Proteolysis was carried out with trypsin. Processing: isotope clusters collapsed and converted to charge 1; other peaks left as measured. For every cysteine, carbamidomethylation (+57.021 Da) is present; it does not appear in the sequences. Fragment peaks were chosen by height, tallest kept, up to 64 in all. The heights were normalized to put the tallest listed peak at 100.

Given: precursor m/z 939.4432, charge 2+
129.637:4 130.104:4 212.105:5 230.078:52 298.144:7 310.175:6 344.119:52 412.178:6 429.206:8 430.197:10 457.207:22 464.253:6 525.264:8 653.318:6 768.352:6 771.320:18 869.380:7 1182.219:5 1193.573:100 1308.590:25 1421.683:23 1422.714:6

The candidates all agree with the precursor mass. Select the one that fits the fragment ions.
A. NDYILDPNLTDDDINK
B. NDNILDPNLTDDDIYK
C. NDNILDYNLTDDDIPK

B. How many b and y ions does each candidate match? 1 for A, 10 for B and 6 for C.

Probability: 0.99
Ion assignments: internal PN (212.11), b2 (230.08), y2 (310.18), b3 (344.12), b4 (457.21), y5 (653.32), y6 (768.35), y7 (869.38), y10 (1193.57), y11 (1308.59), y12 (1421.68)